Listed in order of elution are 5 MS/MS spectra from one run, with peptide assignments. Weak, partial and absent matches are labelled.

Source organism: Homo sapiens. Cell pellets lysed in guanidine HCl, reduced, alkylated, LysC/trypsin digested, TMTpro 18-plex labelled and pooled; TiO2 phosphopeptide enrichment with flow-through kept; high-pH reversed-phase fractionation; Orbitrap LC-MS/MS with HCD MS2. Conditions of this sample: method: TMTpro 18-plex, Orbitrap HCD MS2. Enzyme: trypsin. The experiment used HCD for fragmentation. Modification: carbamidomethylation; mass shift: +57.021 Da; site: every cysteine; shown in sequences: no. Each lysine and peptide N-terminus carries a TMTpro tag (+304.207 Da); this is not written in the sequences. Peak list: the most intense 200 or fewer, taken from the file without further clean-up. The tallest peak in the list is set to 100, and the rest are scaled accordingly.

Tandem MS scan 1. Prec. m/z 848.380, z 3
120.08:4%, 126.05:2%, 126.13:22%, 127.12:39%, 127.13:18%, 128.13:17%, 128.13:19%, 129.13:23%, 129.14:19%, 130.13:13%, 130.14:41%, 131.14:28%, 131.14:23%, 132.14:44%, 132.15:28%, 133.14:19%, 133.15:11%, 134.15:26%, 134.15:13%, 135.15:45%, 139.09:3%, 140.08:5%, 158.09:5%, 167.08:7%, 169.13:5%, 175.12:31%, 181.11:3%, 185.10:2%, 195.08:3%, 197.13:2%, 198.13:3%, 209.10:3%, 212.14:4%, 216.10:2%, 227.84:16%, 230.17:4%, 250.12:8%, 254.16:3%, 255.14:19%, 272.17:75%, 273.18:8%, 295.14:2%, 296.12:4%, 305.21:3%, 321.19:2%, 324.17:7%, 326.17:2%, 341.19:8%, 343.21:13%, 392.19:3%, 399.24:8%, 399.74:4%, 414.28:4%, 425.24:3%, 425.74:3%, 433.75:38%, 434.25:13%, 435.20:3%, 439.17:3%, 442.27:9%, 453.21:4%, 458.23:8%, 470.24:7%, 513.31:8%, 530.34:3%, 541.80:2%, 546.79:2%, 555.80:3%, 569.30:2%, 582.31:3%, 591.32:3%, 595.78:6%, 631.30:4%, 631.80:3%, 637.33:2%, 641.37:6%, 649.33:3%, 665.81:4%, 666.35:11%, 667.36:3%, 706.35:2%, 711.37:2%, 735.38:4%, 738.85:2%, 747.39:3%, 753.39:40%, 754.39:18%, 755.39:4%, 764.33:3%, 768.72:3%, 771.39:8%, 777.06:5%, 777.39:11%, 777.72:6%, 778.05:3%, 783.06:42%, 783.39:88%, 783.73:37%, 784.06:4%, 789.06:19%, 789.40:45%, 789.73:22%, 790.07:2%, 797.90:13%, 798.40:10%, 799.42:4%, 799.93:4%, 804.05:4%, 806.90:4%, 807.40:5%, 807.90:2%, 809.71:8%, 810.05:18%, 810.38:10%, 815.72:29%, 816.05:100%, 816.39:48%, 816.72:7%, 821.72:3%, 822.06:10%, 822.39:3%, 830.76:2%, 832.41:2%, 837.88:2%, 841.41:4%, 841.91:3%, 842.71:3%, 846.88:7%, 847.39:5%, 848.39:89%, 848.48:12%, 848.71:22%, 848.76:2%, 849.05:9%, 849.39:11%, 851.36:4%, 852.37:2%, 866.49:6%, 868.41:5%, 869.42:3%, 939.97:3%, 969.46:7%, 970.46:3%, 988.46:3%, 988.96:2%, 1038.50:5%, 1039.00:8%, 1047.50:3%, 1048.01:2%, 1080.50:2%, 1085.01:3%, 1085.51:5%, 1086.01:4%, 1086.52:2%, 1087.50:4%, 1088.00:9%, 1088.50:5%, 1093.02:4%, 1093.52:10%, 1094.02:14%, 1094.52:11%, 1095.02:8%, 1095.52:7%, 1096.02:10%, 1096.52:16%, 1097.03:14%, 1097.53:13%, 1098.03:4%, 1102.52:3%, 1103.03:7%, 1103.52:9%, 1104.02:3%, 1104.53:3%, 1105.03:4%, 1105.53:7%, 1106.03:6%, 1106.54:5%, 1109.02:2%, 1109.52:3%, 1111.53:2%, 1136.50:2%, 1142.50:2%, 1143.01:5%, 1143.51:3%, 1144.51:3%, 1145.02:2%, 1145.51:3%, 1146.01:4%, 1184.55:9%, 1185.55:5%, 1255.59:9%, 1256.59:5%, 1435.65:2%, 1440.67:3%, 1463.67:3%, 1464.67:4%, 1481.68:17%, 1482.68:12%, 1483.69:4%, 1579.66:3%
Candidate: HAQRS(+79.97)PEASQTDSPVES(+79.97)PR
Probability: 0.99
Calculated mass: 2542.1175 Da
Source protein: Tight junction protein ZO-3 (TJP3, O95049)
Taxon: Homo sapiens
Peak labels: 126.13 tag reporter; 127.12 tag reporter; 127.13 tag reporter; 128.13 tag reporter; 128.13 tag reporter; 129.13 tag reporter; 129.14 tag reporter; 130.13 tag reporter; 130.14 tag reporter; 131.14 tag reporter; 131.14 tag reporter; 132.14 tag reporter; 132.15 tag reporter; 133.14 tag reporter; 133.15 tag reporter; 134.15 tag reporter; 134.15 tag reporter; 135.15 tag reporter; 158.09 y1-NH3; 175.12 y1; 254.16 y2-H2O; 255.14 y2-NH3; 272.17 y2; 273.18 y2 isotope; 305.21 cleaved tag; 321.19 b3++; 326.17 internal PVE; 341.19 y3-H3PO4; 399.24 b4++; 399.74 b4++ isotope; 414.28 a1; 433.75 b5-H3PO4++; 434.25 b5-H3PO4++ isotope; 439.17 y3; 442.27 b1; 470.24 y4-H3PO4; 513.31 b2; 546.79 b7-H3PO4++; 569.30 y5-H3PO4; 582.31 b8-H3PO4++; 595.78 b7++; 631.30 b8++; 631.80 b8++ isotope; 641.37 b3; 665.81 b9-H2O++; 666.35 y6-H3PO4; 667.36 y6-H3PO4 isotope; 738.85 b10++; 753.39 y7-H3PO4; 754.39 y7-H3PO4 isotope; 755.39 y7-H3PO4 2nd isotope; 764.33 y6; 797.90 b12-H3PO4++; 798.40 b12-H3PO4++ isotope; 815.72 prec-H3PO4+++; 837.88 b12-H2O++; 841.41 b13-H3PO4++; 841.91 b13-H3PO4++ isotope; 842.71 prec-NH3+++; 851.36 y7; 852.37 y7 isotope; 866.49 b5-H3PO4; 868.41 y8-H3PO4; 869.42 y8-H3PO4 isotope; 969.46 y9-H3PO4; 970.46 y9-H3PO4 isotope; 988.46 b15++; 988.96 b15++ isotope; 1087.50 b17-H3PO4++; 1088.00 b17-H3PO4++ isotope; 1088.50 b17-H3PO4++ 2nd isotope; 1184.55 y11-H3PO4; 1185.55 y11-H3PO4 isotope; 1255.59 y12-H3PO4; 1256.59 y12-H3PO4 isotope; 1481.68 y14-H3PO4; 1482.68 y14-H3PO4 isotope; 1483.69 y14-H3PO4 2nd isotope; 1579.66 y14

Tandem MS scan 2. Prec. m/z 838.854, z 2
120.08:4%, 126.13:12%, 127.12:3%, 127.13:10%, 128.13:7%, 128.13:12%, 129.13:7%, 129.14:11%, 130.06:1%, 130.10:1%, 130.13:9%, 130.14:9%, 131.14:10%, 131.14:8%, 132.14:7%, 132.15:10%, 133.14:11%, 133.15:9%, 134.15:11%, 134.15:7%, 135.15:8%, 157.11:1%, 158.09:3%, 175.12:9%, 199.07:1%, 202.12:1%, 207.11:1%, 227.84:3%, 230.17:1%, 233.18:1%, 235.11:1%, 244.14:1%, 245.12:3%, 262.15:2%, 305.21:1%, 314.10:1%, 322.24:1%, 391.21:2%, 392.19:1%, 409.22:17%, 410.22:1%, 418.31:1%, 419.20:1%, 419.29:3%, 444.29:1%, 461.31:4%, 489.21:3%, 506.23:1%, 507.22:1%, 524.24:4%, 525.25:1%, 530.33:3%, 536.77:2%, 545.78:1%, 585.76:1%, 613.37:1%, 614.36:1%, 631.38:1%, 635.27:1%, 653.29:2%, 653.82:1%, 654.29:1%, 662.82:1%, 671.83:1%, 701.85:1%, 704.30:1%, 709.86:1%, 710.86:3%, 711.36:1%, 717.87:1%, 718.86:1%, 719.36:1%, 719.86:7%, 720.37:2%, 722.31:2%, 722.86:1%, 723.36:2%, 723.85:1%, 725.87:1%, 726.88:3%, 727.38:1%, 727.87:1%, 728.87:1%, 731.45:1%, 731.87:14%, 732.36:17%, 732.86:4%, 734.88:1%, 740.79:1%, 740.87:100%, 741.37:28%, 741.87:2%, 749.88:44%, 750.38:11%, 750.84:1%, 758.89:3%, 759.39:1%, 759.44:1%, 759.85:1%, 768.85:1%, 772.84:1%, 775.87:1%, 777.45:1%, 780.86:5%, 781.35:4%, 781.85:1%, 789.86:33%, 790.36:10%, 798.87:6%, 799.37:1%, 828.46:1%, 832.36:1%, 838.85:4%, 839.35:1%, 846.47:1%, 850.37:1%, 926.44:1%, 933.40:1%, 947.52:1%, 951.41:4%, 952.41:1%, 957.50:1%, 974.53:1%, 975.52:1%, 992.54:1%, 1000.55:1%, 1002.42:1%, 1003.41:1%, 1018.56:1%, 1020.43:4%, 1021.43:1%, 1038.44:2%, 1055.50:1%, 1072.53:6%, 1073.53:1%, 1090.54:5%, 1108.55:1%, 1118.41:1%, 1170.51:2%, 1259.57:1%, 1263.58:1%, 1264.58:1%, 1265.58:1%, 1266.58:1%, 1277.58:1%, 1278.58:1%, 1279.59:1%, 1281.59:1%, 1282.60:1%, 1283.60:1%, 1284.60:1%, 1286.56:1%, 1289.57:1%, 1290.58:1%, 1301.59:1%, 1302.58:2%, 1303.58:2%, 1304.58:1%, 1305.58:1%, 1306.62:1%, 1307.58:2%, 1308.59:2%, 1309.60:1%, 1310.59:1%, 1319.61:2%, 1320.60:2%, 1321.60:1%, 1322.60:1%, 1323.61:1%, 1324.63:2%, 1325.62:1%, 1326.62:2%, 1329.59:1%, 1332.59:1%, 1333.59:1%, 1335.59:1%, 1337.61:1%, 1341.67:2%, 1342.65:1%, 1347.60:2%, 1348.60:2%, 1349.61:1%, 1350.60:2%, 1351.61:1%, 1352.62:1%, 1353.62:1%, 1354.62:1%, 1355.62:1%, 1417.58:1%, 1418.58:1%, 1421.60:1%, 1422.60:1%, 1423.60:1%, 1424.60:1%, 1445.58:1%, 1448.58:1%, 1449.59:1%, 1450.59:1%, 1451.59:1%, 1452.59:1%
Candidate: RS(+79.97)TQS(+79.97)EDFSR
Probability: 0.98
Calculated mass: 1675.6929 Da
Source protein: Ras GTPase-activating protein nGAP (RASAL2, Q9UJF2)
Taxon: Homo sapiens
Peak labels: 120.08 imm F; 126.13 tag reporter; 127.12 tag reporter; 127.13 tag reporter; 128.13 tag reporter; 128.13 tag reporter; 129.13 tag reporter; 129.14 tag reporter; 130.13 tag reporter; 130.14 tag reporter; 131.14 tag reporter; 131.14 tag reporter; 132.14 tag reporter; 132.15 tag reporter; 133.14 tag reporter; 133.15 tag reporter; 134.15 tag reporter; 134.15 tag reporter; 135.15 tag reporter; 157.11 y1-H2O; 158.09 y1-NH3; 175.12 y1; 244.14 y2-H2O; 245.12 y2-NH3; 262.15 y2; 305.21 cleaved tag; 391.21 y3-H2O; 392.19 y3-NH3; 409.22 y3; 410.22 y3 isotope; 461.31 b1; 506.23 y4-H2O; 507.22 y4-NH3; 524.24 y4; 525.25 y4 isotope; 530.33 b2-H3PO4; 585.76 b7-H3PO4++; 631.38 b3-H3PO4; 635.27 y5-H2O; 653.29 y5; 654.29 y5 isotope; 722.31 y6-H3PO4; 759.44 b4-H3PO4; 789.86 prec-H3PO4++; 790.36 prec-H3PO4++ isotope; 838.85 prec++; 839.35 prec++ isotope; 850.37 y7-H3PO4; 926.44 b5-H3PO4; 951.41 y8-H3PO4; 952.41 y8-H3PO4 isotope; 1118.41 y9-H3PO4; 1170.51 b7-H3PO4

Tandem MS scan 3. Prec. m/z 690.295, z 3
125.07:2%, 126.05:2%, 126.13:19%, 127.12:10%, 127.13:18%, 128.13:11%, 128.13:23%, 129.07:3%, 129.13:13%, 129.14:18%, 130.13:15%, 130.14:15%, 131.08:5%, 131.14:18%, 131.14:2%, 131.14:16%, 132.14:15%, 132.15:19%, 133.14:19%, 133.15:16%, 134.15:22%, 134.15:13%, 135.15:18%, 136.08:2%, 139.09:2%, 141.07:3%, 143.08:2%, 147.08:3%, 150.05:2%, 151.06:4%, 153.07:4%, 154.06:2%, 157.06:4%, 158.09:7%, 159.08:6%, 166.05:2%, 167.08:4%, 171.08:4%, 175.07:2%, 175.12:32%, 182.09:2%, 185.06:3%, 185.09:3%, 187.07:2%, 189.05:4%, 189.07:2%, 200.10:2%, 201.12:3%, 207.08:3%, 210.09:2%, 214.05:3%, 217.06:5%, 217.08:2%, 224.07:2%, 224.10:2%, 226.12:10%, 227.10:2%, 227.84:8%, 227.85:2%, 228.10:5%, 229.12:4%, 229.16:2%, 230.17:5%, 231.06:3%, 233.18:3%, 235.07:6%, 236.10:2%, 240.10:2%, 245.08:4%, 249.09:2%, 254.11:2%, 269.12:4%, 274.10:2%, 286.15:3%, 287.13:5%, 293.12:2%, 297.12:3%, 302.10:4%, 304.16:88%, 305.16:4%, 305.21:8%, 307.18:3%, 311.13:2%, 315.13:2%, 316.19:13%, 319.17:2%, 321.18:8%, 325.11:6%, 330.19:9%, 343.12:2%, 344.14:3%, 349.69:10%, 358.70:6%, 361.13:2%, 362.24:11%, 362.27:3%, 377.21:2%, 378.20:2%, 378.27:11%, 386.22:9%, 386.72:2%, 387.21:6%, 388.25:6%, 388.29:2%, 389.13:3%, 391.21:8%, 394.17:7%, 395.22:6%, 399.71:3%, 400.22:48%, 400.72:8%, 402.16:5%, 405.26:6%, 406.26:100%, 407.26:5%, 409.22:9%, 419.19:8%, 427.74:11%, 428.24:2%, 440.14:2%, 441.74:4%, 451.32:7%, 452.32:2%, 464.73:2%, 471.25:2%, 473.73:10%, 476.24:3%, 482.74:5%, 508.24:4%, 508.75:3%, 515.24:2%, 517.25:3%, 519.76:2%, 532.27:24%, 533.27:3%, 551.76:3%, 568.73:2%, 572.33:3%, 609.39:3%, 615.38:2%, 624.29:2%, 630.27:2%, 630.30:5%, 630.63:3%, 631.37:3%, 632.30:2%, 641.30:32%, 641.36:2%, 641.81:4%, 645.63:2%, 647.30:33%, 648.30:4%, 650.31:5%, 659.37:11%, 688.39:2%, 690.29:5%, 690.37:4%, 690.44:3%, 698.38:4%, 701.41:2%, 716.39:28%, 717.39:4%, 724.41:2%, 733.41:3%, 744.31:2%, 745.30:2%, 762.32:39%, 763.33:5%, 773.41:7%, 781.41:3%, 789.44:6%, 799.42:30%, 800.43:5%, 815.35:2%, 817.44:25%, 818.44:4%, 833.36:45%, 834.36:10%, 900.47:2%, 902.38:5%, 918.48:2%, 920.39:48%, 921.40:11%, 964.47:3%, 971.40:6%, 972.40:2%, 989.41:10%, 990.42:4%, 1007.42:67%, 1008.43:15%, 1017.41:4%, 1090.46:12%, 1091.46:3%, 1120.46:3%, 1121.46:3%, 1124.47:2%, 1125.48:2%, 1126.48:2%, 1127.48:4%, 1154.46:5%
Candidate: TPS(+79.97)SGTM(+15.99)SSADDLDER
Probability: 0.65
Other candidates: TPSS(+79.97)GTM(+15.99)SSADDLDER 0.35
The site of the modification is ambiguous.
Source protein: Rho GTPase-activating protein 29 (ARHGAP29, Q52LW3)
Taxon: Homo sapiens
Peak labels (top candidate): 126.13 tag reporter; 127.12 tag reporter; 127.13 tag reporter; 128.13 tag reporter; 128.13 tag reporter; 129.13 tag reporter; 129.14 tag reporter; 130.13 tag reporter; 130.14 tag reporter; 131.08 internal GT-CO; 131.14 tag reporter; 131.14 tag reporter; 131.14 tag reporter; 132.14 tag reporter; 132.15 tag reporter; 133.14 tag reporter; 133.15 tag reporter; 134.15 tag reporter; 134.15 tag reporter; 135.15 tag reporter; 141.07 internal GT-H2O; 147.08 internal SS-CO; 157.06 internal SS-H2O; 158.09 y1-NH3; 159.08 internal GT; 175.07 internal SS; 175.12 y1; 187.07 internal AD; 201.12 internal DL-CO; 207.08 internal M(+15.99)S-CO; 217.06 internal M(+15.99)S-H2O; 217.08 internal DE-CO; 229.12 internal DL; 231.06 internal DD; 235.07 internal M(+15.99)S; 245.08 internal DE; 249.09 internal TM(+15.99); 274.10 internal SAD; 286.15 y2-H2O; 287.13 y2-NH3; 302.10 internal ADD; 304.16 y2; 305.16 y2 isotope; 305.21 cleaved tag; 344.14 internal DDL; 361.13 internal SSAD; 378.27 a1; 389.13 internal SADD; 402.16 y3-NH3; 406.26 b1; 407.26 b1 isotope; 419.19 y3; 515.24 y4-NH3; 532.27 y4; 533.27 y4 isotope; 568.73 y10-H2O++; 572.33 b3-H3PO4; 630.27 y5-NH3; 647.30 y5; 648.30 y5 isotope; 659.37 b4-H3PO4; 690.29 prec+++; 716.39 b5-H3PO4; 717.39 b5-H3PO4 isotope; 744.31 y6-H2O; 745.30 y6-NH3; 762.32 y6; 763.33 y6 isotope; 815.35 y7-H2O; 817.44 b6-H3PO4; 818.44 b6-H3PO4 isotope; 833.36 y7; 834.36 y7 isotope; 902.38 y8-H2O; 920.39 y8; 921.40 y8 isotope; 964.47 b7-H3PO4; 989.41 y9-H2O; 990.42 y9-H2O isotope; 1007.42 y9; 1008.43 y9 isotope; 1090.46 y10-CH4SO; 1091.46 y10-CH4SO isotope; 1154.46 y10

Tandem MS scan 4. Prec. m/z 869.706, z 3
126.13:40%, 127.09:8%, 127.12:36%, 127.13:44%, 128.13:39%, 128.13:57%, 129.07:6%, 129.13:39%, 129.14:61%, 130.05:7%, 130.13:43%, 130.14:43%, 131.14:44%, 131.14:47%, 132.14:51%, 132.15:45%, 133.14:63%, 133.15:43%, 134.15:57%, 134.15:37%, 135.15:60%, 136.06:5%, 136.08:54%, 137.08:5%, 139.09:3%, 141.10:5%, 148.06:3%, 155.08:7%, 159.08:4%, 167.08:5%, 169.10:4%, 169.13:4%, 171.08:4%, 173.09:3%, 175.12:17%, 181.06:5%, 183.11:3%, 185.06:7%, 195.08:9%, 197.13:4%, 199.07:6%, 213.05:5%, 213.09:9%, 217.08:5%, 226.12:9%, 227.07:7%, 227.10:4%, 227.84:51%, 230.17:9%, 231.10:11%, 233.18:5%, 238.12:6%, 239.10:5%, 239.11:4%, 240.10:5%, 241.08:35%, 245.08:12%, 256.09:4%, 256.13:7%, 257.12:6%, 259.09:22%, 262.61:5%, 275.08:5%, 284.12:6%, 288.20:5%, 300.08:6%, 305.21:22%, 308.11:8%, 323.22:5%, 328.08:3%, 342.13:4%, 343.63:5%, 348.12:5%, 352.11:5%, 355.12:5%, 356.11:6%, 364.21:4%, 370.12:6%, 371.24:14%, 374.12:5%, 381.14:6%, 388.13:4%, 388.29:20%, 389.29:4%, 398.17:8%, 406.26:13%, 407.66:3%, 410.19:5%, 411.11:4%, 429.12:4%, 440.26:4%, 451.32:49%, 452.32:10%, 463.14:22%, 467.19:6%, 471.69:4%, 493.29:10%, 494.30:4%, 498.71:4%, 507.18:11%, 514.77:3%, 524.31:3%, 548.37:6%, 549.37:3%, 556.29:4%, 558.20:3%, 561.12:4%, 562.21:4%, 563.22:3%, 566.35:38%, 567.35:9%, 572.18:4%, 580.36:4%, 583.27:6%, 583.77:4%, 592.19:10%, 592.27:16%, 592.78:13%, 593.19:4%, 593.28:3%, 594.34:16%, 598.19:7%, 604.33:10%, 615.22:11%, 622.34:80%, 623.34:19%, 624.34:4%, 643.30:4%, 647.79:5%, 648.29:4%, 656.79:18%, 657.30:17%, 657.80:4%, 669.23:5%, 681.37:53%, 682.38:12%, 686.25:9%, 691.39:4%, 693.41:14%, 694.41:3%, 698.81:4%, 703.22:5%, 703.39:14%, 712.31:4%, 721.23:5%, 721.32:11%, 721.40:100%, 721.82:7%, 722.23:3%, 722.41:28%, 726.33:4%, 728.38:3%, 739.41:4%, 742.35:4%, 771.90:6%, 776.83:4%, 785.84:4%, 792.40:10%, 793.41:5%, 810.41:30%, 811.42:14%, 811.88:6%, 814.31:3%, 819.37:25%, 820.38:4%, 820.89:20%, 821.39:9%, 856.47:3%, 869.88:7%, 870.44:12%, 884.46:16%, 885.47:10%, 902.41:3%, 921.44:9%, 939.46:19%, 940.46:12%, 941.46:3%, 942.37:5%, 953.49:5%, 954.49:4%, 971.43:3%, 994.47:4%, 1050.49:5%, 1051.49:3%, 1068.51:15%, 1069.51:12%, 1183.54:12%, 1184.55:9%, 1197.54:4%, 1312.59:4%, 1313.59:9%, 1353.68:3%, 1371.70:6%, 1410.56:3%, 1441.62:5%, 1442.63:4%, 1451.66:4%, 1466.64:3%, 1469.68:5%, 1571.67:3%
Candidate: TSEVYS(+79.97)DDEEEEEDDK
Probability: 0.99
Calculated mass: 2606.0930 Da
Source protein: RNA polymerase-associated protein RTF1 homolog (RTF1, Q92541)
Taxon: Homo sapiens
Peak labels: 126.13 tag reporter; 127.12 tag reporter; 127.13 tag reporter; 128.13 tag reporter; 128.13 tag reporter; 129.13 tag reporter; 129.14 tag reporter; 130.13 tag reporter; 130.14 tag reporter; 131.14 tag reporter; 131.14 tag reporter; 132.14 tag reporter; 132.15 tag reporter; 133.14 tag reporter; 133.15 tag reporter; 134.15 tag reporter; 134.15 tag reporter; 135.15 tag reporter; 136.08 imm Y; 137.08 imm Y isotope; 199.07 internal SE-H2O; 217.08 internal SE; 227.07 internal DE-H2O; 231.10 internal EE-CO; 241.08 internal EE-H2O; 245.08 internal DE; 259.09 internal EE; 305.21 cleaved tag; 356.11 internal DEE-H2O; 370.12 internal EEE-H2O; 374.12 internal DEE; 388.13 internal EEE; 406.26 b1; 451.32 y1; 452.32 y1 isotope; 493.29 b2; 494.30 b2 isotope; 561.12 internal YS(+79.97)DD; 566.35 y2; 567.35 y2 isotope; 594.34 a3; 604.33 b3-H2O; 622.34 b3; 623.34 b3 isotope; 624.34 b3 2nd isotope; 681.37 y3; 682.38 y3 isotope; 693.41 a4; 694.41 a4 isotope; 703.39 b4-H2O; 712.31 y9-H2O++; 721.40 b4; 722.41 b4 isotope; 792.40 y4-H2O; 793.41 y4-H2O isotope; 810.41 y4; 811.42 y4 isotope; 856.47 a5; 884.46 b5; 885.47 b5 isotope; 921.44 y5-H2O; 939.46 y5; 940.46 y5 isotope; 941.46 y5 2nd isotope; 953.49 b6-H3PO4; 954.49 b6-H3PO4 isotope; 1050.49 y6-H2O; 1051.49 y6-H2O isotope; 1068.51 y6; 1069.51 y6 isotope; 1183.54 b8-H3PO4; 1184.55 b8-H3PO4 isotope; 1197.54 y7; 1312.59 b9-H3PO4; 1410.56 b9

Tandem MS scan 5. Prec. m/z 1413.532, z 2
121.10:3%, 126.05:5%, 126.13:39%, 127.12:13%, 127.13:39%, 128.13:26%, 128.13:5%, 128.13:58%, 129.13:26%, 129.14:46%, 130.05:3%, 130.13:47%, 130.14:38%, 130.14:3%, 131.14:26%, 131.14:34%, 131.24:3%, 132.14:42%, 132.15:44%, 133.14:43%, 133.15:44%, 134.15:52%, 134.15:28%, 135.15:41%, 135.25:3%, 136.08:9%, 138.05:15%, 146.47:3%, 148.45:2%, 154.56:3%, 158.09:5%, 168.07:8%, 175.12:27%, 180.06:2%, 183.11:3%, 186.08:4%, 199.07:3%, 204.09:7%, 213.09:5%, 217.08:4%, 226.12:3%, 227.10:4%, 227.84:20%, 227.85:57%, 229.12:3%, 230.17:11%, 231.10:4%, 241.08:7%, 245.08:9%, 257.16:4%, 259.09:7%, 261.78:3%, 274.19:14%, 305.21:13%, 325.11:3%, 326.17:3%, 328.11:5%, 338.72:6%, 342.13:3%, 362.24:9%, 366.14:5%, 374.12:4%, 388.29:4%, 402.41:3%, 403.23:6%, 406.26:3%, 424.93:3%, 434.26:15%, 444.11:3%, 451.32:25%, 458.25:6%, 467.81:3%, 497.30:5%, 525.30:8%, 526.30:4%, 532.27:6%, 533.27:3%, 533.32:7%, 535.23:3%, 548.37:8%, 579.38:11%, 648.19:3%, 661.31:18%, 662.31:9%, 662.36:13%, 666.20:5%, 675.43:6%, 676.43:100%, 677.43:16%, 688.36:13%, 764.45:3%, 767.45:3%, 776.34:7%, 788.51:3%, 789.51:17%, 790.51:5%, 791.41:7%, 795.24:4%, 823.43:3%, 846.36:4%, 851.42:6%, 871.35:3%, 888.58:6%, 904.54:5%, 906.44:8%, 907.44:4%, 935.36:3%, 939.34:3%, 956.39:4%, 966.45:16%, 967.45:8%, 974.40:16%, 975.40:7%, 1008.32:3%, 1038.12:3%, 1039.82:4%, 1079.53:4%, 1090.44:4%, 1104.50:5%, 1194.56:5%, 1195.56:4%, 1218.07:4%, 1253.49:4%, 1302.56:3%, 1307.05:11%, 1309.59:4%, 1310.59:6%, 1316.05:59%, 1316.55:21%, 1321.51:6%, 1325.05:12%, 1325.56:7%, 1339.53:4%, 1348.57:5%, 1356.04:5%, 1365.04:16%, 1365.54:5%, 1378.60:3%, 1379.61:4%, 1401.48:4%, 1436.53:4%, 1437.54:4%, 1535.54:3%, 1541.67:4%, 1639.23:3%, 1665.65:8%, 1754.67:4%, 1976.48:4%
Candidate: GYYYDLDDS(+79.97)YDES(+79.97)DEEEVR
Probability: 0.95
Calculated mass: 2825.0479 Da
Source protein: Genetic suppressor element 1 (GSE1, Q14687)
Taxon: Homo sapiens
Peak labels: 126.13 tag reporter; 127.12 tag reporter; 127.13 tag reporter; 128.13 tag reporter; 128.13 tag reporter; 128.13 tag reporter; 129.13 tag reporter; 129.14 tag reporter; 130.13 tag reporter; 130.14 tag reporter; 130.14 tag reporter; 131.14 tag reporter; 131.14 tag reporter; 132.14 tag reporter; 132.15 tag reporter; 133.14 tag reporter; 133.15 tag reporter; 134.15 tag reporter; 134.15 tag reporter; 135.15 tag reporter; 136.08 imm Y; 158.09 y1-NH3; 175.12 y1; 257.16 y2-NH3; 274.19 y2; 305.21 cleaved tag; 362.24 b1; 374.12 internal DEE; 403.23 y3; 497.30 a2; 525.30 b2; 526.30 b2 isotope; 532.27 y4; 533.27 y4 isotope; 661.31 y5; 662.31 y5 isotope; 688.36 b3; 776.34 y6; 823.43 a4; 851.42 b4; 939.34 y15-H3PO4++; 966.45 b5; 967.45 b5 isotope; 974.40 y8-H3PO4; 975.40 y8-H3PO4 isotope; 1079.53 b6; 1194.56 b7; 1195.56 b7 isotope; 1309.59 b8; 1378.60 b9-H3PO4; 1379.61 b9-H3PO4 isotope; 1541.67 b10-H3PO4; 1754.67 b11